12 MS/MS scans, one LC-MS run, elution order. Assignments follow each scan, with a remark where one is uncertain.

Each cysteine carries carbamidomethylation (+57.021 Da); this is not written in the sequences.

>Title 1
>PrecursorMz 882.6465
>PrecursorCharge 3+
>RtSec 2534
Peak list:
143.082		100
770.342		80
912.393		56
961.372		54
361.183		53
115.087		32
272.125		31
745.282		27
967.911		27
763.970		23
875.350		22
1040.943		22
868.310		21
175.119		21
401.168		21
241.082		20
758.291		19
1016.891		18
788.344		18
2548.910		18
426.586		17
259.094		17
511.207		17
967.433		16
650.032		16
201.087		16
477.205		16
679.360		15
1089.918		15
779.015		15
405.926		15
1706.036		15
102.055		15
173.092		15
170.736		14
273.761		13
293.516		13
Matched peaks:
ion	m/z
y1	175.12
y3	361.18
b2	143.08
b3	272.13
b4	401.17
y8-98	770.34
y13-98(2+)	745.28
a2	115.09
int(AE-28)	173.09
int(AE)	201.09
int(EE-18)	241.08
int(EE)	259.09
Imm-E	102.06
Hits:
#1 AAEEQGDDQDS(+79.97)EKS(+79.97)KPAGS(+79.97)DGER	85%

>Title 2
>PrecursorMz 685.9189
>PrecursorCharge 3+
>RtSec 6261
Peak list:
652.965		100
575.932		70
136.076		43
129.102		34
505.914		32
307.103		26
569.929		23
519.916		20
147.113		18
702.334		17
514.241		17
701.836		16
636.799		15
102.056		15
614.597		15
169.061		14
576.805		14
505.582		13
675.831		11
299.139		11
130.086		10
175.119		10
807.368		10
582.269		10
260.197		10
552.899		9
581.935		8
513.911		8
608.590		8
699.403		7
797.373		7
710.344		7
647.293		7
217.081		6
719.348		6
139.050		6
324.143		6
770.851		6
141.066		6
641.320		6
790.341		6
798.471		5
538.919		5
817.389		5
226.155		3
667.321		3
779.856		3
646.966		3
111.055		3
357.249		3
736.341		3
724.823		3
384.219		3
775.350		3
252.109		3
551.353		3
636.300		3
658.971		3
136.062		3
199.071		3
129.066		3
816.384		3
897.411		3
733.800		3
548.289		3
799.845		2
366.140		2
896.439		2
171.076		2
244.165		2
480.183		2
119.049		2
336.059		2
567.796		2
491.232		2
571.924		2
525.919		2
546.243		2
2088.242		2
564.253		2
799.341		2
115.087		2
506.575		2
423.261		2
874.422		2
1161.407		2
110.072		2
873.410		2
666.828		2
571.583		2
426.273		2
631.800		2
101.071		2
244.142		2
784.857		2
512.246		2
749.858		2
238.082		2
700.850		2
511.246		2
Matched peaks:
ion	m/z
y1	147.11
y2	260.20
y3	423.26
y4	551.35
y6(2+)	384.22
y9(2+)	548.29
y10(2+)	576.81
y11(2+)	641.32
y12(2+)	724.82
y1-18	129.10
y1-17	130.09
y10-18(2+)	567.80
y12-98(2+)	675.83
y13-98(2+)	719.35
b2-18	169.06
b3-18	336.06
a1	102.06
Imm-Y	136.08
Hits:
#1 EGS(+79.97)S(+79.97)SS(+79.97)EGRGDTDKYLK	85%

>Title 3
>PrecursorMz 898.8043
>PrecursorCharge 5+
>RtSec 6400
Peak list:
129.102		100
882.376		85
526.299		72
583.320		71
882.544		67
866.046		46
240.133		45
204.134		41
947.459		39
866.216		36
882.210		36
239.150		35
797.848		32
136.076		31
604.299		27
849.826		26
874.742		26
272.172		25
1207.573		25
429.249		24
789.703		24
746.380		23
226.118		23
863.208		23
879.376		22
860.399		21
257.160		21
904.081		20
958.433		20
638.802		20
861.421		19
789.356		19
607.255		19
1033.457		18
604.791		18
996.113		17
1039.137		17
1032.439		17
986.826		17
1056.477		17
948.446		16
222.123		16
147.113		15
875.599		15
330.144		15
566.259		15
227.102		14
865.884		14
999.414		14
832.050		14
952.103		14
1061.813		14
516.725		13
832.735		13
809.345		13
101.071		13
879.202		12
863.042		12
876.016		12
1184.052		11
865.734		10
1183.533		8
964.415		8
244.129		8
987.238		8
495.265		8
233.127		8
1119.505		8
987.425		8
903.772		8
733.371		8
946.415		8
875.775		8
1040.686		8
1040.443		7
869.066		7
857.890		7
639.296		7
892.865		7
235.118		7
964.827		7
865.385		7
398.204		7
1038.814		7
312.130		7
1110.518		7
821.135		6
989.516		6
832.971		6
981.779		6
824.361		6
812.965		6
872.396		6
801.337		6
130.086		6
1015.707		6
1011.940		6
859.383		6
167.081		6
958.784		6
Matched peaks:
ion	m/z
y1	147.11
y2	204.13
y4	429.25
y5	526.30
y6	583.32
y7	746.38
y9	947.46
y10	1110.52
y11	1207.57
y11(2+)	604.30
y27(3+)	1032.44
b2	257.16
b7	733.37
b8	861.42
b9	989.52
b9(2+)	495.27
b18(3+)	639.30
b21(2+)	1119.51
b22(2+)	1183.53
b23(3+)	832.05
b24(3+)	874.74
b25(3+)	903.77
b27(3+)	996.11
b28(3+)	1038.81
y1-18	129.10
y1-17	130.09
y12-98(2+)	638.80
b2-18	239.15
b2-17	240.13
Imm-Q	101.07
Imm-Y	136.08
Hits:
#1 KQPHGGQQKPSYGSGYQSHQGQQQSYNQS(+79.97)PYSNYGPPQGK as its M+2 isotope	80%

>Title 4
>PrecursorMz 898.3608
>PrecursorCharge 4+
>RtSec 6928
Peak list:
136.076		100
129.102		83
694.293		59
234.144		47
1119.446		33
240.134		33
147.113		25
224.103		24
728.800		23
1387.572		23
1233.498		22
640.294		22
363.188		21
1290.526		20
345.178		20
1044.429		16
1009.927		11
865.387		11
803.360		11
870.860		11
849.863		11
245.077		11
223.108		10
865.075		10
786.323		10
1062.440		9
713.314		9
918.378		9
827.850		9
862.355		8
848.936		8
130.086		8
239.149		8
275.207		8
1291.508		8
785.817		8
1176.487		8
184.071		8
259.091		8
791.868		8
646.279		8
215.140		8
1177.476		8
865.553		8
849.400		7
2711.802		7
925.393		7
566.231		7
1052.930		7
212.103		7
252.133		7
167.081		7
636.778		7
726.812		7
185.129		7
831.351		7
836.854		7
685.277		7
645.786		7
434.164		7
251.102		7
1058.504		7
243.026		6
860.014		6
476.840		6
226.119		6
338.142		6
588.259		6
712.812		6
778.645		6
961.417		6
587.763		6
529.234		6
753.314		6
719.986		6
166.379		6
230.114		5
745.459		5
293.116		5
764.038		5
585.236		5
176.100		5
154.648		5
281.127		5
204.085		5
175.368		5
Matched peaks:
ion	m/z
y1	147.11
y2	234.14
y3	363.19
y5	640.29
y6	803.36
y7	918.38
y9	1062.44
y10	1119.45
y11	1176.49
y12	1233.50
y13	1290.53
y14	1387.57
y14(2+)	694.29
b10(2+)	529.23
b17(2+)	961.42
b21(3+)	786.32
b25(3+)	862.36
y1-18	129.10
y1-17	130.09
y3-18	345.18
y9-18	1044.43
y14-18(2+)	685.28
y15-98(2+)	728.80
y16-98(2+)	785.82
b2-18	239.15
b2-17	240.13
b12-17(2+)	645.79
b13-18(2+)	726.81
b15-17(2+)	827.85
b16-18(2+)	870.86
b18-17(2+)	1009.93
b19-98(2+)	1052.93
int(PGG)	212.10
int(SY-28)	223.11
int(SY)	251.10
int(YE)	293.12
Imm-Y	136.08
Hits:
#1 QKGYNHGQGSYSYSNSYNS(+79.97)PGGGGGSDYNYESK as its M+1 isotope	60%
#2 QKGYNHGQGSYSYSN(+0.98)SYNS(+79.97)PGGGGGSDYNYESK	10%
#3 QKGYN(+0.98)HGQGSYSYSNSYNS(+79.97)PGGGGGSDYNYESK	10%
#4 QKGYNHGQGS(+79.97)YSYSNSYNSPGGGGGSDYNYESK as its M+1 isotope	5%

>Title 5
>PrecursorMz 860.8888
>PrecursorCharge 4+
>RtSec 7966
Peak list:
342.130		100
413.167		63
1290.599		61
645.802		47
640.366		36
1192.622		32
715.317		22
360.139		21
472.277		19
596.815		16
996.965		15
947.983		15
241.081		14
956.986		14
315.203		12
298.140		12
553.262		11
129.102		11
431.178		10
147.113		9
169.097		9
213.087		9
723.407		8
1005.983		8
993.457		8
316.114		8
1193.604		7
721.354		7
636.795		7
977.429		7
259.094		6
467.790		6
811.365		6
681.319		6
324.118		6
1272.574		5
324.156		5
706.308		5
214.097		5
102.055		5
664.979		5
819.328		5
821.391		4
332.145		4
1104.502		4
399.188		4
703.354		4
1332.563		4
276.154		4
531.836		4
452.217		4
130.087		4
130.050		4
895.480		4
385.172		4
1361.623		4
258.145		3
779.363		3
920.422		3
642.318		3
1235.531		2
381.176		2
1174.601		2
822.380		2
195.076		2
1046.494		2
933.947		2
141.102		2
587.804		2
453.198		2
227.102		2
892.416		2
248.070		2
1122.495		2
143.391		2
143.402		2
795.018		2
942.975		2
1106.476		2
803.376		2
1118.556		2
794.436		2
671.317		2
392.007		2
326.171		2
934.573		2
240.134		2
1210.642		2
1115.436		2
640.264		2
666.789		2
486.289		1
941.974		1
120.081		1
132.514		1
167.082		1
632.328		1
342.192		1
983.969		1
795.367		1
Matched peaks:
ion	m/z
y1	147.11
y3	315.20
y7	703.35
y9	920.42
y10	977.43
y11	1106.48
y12	1235.53
y13	1332.56
y13(2+)	666.79
y14(2+)	715.32
y24(3+)	795.02
b17(2+)	933.95
b19(2+)	1005.98
y1-18	129.10
y1-17	130.09
y14-18(2+)	706.31
b19-98(2+)	956.99
b19-18(2+)	996.97
b22-98(2+)	1118.56
Imm-E	102.06
Imm-F	120.08
Hits:
#1 ARKSSFNVS(+79.97)DVARPEAAGSPPEEGGCTEGTPAK as its M+1 isotope	40%
#2 ARKS(+79.97)SFNVSDVARPEAAGSPPEEGGCTEGTPAK as its M+1 isotope	25%
#3 ARKSS(+79.97)FNVSDVARPEAAGSPPEEGGCTEGTPAK as its M+1 isotope	20%
#4 ARKSSFNVSDVARPEAAGS(+79.97)PPEEGGCTEGTPAK as its M+1 isotope	5%
Localization is not certain.

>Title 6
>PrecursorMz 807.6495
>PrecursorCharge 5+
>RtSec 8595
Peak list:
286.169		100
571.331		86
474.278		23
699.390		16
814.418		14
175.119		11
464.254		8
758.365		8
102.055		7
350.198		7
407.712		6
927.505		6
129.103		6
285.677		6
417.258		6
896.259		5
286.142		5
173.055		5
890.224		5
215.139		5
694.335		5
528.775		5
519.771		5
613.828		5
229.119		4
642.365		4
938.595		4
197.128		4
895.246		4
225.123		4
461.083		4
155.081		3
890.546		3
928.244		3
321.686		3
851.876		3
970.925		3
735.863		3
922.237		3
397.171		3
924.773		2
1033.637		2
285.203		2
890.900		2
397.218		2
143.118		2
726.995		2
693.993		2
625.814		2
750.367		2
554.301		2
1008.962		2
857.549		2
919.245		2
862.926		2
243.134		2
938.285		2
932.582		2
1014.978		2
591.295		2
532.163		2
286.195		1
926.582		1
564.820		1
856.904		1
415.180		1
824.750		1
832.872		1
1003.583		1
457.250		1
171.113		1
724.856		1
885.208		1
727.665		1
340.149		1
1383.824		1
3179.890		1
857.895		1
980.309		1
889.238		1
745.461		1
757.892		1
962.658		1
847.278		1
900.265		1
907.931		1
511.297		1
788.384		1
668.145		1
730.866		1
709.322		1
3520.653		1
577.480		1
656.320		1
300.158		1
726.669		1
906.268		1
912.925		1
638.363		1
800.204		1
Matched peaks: no assignments
Hits: no reliable match

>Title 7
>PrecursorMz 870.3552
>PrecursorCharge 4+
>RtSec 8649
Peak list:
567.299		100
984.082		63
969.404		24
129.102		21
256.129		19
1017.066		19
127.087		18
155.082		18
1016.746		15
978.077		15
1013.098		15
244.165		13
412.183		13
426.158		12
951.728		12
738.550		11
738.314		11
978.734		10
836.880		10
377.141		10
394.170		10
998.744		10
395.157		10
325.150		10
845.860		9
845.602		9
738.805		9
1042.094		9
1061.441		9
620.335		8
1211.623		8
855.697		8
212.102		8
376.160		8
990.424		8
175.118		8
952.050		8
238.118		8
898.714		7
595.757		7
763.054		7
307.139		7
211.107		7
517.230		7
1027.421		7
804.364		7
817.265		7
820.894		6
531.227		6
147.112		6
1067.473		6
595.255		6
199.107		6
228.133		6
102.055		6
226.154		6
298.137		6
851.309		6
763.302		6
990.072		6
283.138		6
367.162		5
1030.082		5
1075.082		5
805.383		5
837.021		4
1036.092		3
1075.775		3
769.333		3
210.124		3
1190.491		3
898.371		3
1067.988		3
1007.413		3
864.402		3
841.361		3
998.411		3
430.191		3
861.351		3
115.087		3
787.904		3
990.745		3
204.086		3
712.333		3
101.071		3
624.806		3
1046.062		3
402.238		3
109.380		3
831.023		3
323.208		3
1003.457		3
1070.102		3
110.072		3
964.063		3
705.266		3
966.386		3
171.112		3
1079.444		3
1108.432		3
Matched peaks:
ion	m/z
y1	175.12
y6	620.34
y8	864.40
y10(2+)	567.30
y11(2+)	624.81
y14(2+)	836.88
y26(3+)	1016.75
y29(3+)	1108.43
b2	155.08
b3	256.13
b5	430.19
y14-98(2+)	787.90
y19-98(2+)	1067.47
b3-18	238.12
b4-18	325.15
b5-18	412.18
a2	127.09
a3	228.13
prec-98(4+)	845.60
Imm-E	102.06
prec-98(4+) isotope	845.86
Hits:
#1 GPTSSPCEEEGDEGEEDRTS(+79.97)DLRDEASSVTR as its M+1 isotope	50%
#2 GPTSSPCEEEGDEGEEDRT(+79.97)SDLRDEASSVTR as its M+1 isotope	40%
Localization is not certain.

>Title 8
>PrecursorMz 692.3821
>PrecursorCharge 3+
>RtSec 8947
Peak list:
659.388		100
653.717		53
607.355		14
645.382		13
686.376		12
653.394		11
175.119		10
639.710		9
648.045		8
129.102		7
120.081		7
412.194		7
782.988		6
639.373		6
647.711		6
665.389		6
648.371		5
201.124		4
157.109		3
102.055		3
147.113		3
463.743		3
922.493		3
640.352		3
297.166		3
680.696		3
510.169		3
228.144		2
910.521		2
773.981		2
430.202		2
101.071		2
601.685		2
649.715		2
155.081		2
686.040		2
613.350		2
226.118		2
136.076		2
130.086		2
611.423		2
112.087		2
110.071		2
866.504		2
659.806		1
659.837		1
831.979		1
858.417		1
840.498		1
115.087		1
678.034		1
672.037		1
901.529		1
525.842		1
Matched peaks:
ion	m/z
y1	175.12
y5	611.42
y9(2+)	525.84
y14(2+)	782.99
y15(2+)	840.50
b2	228.14
b4	510.17
y1-18	157.11
y14-18(2+)	773.98
y15-17(2+)	831.98
y17-98(2+)	910.52
b3-98	297.17
b4-98	412.19
b9-98(2+)	463.74
b17-98(2+)	901.53
prec-98(3+)	659.39
prec-18(3+)	686.04
prec-17(3+)	686.38
int(SL)	201.12
Imm-R-17	112.09
Hits:
#1 RAS(+79.97)DSLSARPSVRPLLLR as its M+1 isotope	85%

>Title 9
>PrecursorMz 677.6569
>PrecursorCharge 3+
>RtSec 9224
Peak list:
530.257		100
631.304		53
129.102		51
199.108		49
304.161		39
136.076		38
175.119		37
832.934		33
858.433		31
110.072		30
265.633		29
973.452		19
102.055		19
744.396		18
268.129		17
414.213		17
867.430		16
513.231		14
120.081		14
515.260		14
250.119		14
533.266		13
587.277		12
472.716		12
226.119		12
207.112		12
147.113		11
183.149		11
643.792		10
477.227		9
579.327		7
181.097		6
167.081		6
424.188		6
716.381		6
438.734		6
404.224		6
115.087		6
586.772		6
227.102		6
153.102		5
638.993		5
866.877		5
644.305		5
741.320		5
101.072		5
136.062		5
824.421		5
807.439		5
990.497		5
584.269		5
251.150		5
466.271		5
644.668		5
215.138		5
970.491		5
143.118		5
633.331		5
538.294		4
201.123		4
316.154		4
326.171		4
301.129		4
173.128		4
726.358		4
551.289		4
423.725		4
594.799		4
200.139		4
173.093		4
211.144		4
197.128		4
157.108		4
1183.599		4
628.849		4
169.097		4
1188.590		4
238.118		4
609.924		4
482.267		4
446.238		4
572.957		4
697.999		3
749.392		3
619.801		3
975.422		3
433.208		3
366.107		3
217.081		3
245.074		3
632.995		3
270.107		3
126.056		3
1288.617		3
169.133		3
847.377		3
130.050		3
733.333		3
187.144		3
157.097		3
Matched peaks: no assignments
Hits: no reliable match

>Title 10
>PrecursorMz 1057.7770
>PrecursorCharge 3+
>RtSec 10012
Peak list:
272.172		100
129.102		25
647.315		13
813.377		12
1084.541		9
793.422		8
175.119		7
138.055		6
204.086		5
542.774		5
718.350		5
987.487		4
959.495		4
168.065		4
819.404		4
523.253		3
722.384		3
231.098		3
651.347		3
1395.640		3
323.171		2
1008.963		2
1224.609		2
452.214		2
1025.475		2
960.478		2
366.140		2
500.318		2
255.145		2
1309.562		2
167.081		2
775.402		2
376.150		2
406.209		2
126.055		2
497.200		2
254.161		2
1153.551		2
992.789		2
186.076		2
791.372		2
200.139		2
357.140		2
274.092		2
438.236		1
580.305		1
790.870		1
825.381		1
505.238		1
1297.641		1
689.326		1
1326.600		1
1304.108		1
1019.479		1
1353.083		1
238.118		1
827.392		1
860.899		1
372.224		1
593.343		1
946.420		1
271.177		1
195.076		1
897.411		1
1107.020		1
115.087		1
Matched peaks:
ion	m/z
y1	175.12
y2	272.17
y5	647.32
y6	718.35
y7	819.40
y9	987.49
y10	1084.54
y10(2+)	542.77
b3	271.18
b7	593.34
b8	722.38
b9	793.42
b14	1326.60
y2-18	254.16
y2-17	255.15
y11-98	1153.55
y12-98	1224.61
y16-98(2+)	790.87
b9-18	775.40
b11-98	959.50
b15-98	1395.64
a2	115.09
int(AK)	200.14
int(PGPA)	323.17
int(PSGD)	357.14
int(PYD)	376.15
int(PPATA)	438.24
int(PGPAE)	452.21
int(PGPAEA)	523.25
y16-98(2+) isotope	791.37
Hits:
#1 AAKPGPAEAPS(+79.97)PTAS(+79.97)PSGDAS(+79.97)PPATAPYDPR	85%
#2 AAKPGPAEAPSPT(+79.97)AS(+79.97)PSGDAS(+79.97)PPATAPYDPR	5%
Localization is not certain.

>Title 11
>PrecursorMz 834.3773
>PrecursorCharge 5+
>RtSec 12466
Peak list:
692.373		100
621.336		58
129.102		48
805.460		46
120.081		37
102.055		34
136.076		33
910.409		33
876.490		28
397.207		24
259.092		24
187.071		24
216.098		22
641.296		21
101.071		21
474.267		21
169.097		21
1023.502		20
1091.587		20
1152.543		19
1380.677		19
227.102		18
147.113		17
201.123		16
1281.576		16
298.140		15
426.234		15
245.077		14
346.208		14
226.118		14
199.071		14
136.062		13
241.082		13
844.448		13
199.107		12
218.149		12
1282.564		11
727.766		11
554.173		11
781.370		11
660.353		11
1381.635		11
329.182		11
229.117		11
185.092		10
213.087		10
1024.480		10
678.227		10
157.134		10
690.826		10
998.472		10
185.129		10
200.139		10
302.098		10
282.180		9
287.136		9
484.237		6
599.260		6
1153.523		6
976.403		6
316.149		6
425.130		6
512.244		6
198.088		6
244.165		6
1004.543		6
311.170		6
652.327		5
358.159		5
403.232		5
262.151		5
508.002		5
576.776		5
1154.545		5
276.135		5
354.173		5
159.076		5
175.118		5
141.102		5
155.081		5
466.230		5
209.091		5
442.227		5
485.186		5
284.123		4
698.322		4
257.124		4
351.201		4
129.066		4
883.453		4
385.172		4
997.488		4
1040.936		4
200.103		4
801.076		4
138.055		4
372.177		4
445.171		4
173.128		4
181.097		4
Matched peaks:
ion	m/z
y1	147.11
y2	218.15
y3	346.21
y4	474.27
y5	621.34
y5(2+)	311.17
y6	692.37
y7	805.46
y7(2+)	403.23
y8	876.49
y9	1004.54
y10	1091.59
y16(2+)	844.45
b2	200.14
b4	426.23
b5(2+)	262.15
b6	652.33
b7	781.37
b8	910.41
b9	1023.50
b9(2+)	512.24
b10	1152.54
b10(2+)	576.78
b11	1281.58
b11(2+)	641.30
b12	1380.68
b12(2+)	690.83
y1-18	129.10
y2-17	201.12
y3-17	329.18
b17-98(2+)	976.40
b18-98(2+)	1040.94
int(AP-28)	141.10
int(AL-28)	157.13
int(EG-28)	159.08
int(AP)	169.10
int(DP-28)	185.09
int(AL)	185.13
int(EG)	187.07
int(SQ-18)	198.09
int(PE-28)	199.11
int(QA)	200.10
int(PE-18)	209.09
int(DP)	213.09
int(SQ)	216.10
int(PE)	227.10
int(EV)	229.12
int(EE-18)	241.08
int(ED)	245.08
int(QQ)	257.12
int(EE)	259.09
int(FQ)	276.14
int(PAL)	282.18
int(DPA)	284.12
int(SQA)	287.14
int(APE)	298.14
int(DEG)	302.10
int(LDS)	316.15
int(EEV)	358.16
int(EEI)	372.18
int(DPAL)	397.21
int(PALDS)	484.24
int(EPEE)	485.19
Imm-Q	101.07
Imm-E	102.06
Imm-F	120.08
Hits:
#1 KAPEPEEEIEEVEES(+79.97)EDEGEDPALDSLSQAIAFQQAK as its M+1 isotope	90%
#2 KAPEPEEEIEEVEESEDEGEDPALDS(+79.97)LSQAIAFQQAK as its M+1 isotope	10%
Localization is not certain.

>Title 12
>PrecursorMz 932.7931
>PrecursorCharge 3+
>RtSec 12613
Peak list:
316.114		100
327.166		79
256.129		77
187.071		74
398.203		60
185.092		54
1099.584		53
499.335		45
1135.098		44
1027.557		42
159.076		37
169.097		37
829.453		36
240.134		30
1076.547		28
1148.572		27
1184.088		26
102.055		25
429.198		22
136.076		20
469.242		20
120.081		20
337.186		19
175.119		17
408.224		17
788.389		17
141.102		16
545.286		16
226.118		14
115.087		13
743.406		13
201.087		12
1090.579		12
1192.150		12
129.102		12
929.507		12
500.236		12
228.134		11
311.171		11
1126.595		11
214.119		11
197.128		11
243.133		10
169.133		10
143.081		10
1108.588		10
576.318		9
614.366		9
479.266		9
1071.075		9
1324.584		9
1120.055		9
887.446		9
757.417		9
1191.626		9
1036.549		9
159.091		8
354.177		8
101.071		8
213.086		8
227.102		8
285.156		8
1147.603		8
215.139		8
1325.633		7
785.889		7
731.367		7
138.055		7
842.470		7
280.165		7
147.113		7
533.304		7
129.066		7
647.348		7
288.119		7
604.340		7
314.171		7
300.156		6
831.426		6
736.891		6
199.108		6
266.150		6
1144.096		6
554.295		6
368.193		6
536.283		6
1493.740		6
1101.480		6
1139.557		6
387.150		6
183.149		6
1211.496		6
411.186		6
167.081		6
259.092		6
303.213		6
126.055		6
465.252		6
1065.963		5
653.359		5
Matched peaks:
ion	m/z
y1	175.12
y5	533.30
y6	604.34
y9	829.45
y15(2+)	785.89
y20(2+)	1076.55
y21(2+)	1120.06
y22(2+)	1148.57
y23(2+)	1184.09
b2	187.07
b3	316.11
b4	429.20
b5	500.24
y20-98(2+)	1027.56
y21-98(2+)	1071.08
y22-98(2+)	1099.58
y22-18(2+)	1139.56
y23-98(2+)	1135.10
b4-18	411.19
a2	159.08
a3	288.12
int(PGA)	226.12
int(AEL)	314.17
int(PGAAG)	354.18
Imm-E	102.06
Imm-F	120.08
Hits:
#1 DAELAGSPELLEFLGTRS(+79.97)PGAAGLTSR as its M+1 isotope	85%
#2 DAELAGSPELLEFLGT(+79.97)RSPGAAGLTSR as its M+1 isotope	5%
Localization is not certain.

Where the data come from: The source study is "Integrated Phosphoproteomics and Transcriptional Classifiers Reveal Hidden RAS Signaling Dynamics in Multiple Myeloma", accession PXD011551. The sample is from Homo sapiens. Phosphoproteomics of human multiple myeloma cell lines to study RAS-related signaling. Here two lines, MM.1S and AMO-1, are profiled in three biological replicates each, label-free. Sample conditions: health: multiple myeloma; strain: AMO-1; extract: phosphopeptide enrichment (Fe3+-IMAC). enzyme=trypsin. Tandem mass spectra were obtained on Q Exactive Plus by means of HCD fragmentation.